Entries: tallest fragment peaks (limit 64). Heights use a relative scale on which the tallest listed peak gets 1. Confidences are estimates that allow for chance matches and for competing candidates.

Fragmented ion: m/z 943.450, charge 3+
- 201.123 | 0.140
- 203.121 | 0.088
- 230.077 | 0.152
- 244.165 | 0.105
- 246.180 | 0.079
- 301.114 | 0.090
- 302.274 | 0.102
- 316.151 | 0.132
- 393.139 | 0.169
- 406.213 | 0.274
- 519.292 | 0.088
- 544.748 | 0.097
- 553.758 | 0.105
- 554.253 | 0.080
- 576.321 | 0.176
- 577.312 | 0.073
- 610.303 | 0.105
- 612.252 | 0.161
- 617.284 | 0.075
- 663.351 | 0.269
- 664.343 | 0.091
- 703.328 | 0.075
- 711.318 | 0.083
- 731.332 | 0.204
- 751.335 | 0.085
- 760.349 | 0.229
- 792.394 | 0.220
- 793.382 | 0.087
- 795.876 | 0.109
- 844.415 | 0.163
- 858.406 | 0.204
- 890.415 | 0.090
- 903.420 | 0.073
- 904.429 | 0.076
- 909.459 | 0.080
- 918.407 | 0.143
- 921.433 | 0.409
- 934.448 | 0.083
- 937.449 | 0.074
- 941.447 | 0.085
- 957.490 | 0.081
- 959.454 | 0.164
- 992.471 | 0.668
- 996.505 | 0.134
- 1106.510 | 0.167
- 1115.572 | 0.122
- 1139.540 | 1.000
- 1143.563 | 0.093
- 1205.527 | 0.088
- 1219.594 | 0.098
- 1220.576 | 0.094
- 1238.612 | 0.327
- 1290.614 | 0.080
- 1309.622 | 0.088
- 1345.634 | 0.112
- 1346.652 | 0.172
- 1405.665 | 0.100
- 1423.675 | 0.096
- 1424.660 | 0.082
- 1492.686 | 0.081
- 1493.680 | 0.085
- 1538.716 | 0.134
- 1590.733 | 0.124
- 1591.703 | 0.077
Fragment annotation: 246.180 y2, 406.213 y3, 519.292 y4, 576.321 y5, 663.351 y6, 792.394 y7, 921.433 y8, 992.471 y9, 1139.540 y10, 1238.612 y11, 1309.622 y12, 1423.675 y14, 1538.716 y15, 201.123 b2, 316.151 b3, 858.406 b8, 959.454 b9, 1106.510 b10, 553.758 b10^2, 1219.594 b11, 610.303 b11^2, 1290.614 b12, 1405.665 b13, 703.328 b13^2, 760.349 b15^2, 1590.733 b16, 795.876 b16^2, 903.420 y8-H2O, 1220.576 y11-H2O, 941.447 b9-H2O, 544.748 b10-H2O^2, 751.335 b15-H2O^2, 937.449 parent-H2O^3, 230.077 DGG internal, 301.114 ADGG internal, 904.429 y8-H2O+i
Peptide call: SLDAEDKVTM[Oxidation]LADGGAVFAEESGLC[Carbamidomethyl]VK (very high, 99%)
Formula: C119H194N30O45S2
Calculated monoisotopic mass: 2827.3256 Da
Share of listed intensity explained: 68%
Bonds covered: 19 of 26
Organism: Ectocarpus siliculosus
Precursor neutral mass: 2827.328 Da
Residues whose order the peaks leave open: S1-L2, A4-V8, V26-K27

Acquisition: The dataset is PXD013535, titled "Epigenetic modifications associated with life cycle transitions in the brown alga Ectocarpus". Organism: Ectocarpus siliculosus. Recorded for this sample: strain: Ec32; material: histones from isolated nuclei; extract: acid-extracted histones, SDS-PAGE gel band, protease digest. Digestion was done with trypsin. Spectra from Q Exactive HF-X, fragmentation method HCD.